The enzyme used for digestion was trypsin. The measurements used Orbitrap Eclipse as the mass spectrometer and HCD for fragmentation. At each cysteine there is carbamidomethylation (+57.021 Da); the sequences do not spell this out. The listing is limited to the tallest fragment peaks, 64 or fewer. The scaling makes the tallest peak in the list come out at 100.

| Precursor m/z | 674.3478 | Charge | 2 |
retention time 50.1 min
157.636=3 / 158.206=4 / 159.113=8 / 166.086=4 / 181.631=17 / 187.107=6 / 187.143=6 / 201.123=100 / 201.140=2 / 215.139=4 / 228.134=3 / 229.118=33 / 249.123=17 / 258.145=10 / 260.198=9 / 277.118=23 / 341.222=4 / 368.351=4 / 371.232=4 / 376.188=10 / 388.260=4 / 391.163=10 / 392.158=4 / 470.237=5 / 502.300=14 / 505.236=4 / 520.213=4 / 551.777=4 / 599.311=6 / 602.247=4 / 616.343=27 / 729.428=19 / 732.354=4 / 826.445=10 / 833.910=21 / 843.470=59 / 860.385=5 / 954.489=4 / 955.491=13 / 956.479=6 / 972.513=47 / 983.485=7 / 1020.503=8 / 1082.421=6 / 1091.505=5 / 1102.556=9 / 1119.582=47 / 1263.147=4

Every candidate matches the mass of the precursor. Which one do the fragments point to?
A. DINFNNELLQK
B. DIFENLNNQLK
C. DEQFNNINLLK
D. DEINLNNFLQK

DIFENLNNQLK, listed as B. The matched b and y ions number 3 for A, 12 for B, 2 for C and 1 for D.

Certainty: near certain, 99%
What each peak is:
y2+	260.198
y3+	388.260
y4+	502.300
y5+	616.343
y6+	729.428
y7+	843.470
y8+	972.513
y9+	1119.582
b2+	229.118
b3+	376.188
b4+	505.236
b6+	732.354
y3-NH3+	371.232
y5-NH3+	599.311
y7-NH3+	826.445
y8-NH3+	955.491
y9-NH3+	1102.556
y9-NH3++	551.777
b5-NH3+	602.247
a2+	201.123
internal-NL	228.134
internal-FE-CO	249.123
internal-FE	277.118
internal-FEN	391.163
internal-LNNQ	470.237